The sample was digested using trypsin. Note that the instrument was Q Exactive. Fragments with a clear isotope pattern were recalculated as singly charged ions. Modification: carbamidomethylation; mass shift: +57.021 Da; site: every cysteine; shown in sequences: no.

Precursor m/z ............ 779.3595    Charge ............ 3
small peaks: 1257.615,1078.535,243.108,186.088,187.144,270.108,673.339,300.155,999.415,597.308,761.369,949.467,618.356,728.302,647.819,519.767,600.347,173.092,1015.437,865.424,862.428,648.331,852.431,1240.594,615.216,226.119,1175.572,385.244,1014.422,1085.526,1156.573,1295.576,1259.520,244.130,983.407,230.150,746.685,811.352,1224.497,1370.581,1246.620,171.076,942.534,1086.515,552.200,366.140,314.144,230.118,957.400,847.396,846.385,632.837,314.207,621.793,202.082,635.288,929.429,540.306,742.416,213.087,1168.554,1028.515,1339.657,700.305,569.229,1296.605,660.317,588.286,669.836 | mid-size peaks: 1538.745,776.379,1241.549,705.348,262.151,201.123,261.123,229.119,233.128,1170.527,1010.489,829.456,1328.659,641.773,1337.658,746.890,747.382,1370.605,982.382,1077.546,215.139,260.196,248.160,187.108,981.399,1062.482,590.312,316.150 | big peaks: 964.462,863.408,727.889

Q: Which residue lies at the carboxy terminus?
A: Lysine (K)

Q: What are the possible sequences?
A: GANANGTGPDGSPYITSADNSEIK
Probability correct: 99%
Alternatives: none in contention

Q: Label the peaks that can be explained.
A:
243.108,b_3
260.196,y_2
270.108,int. GPD
314.144,b_4
569.229,b_7-NH3
590.312,y_5
660.317,y_12-H2O++
705.348,y_6
776.379,y_7
846.385,y_8-NH3
847.396,y_16++
863.408,y_8
964.462,y_9
981.399,b_12-H2O
982.382,b_12-NH3
999.415,b_12
1077.546,y_10
1240.594,y_11
1259.520,b_14
1337.658,y_12

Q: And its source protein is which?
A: Myotrophin (NEMVEDRAFT_v1g241764, A7RZH7), residues 91 to 114.

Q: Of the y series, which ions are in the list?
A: y2, y5, y6, y7, y8, y9, y10, y11, y12 and y16.

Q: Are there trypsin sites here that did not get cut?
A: Count: 0.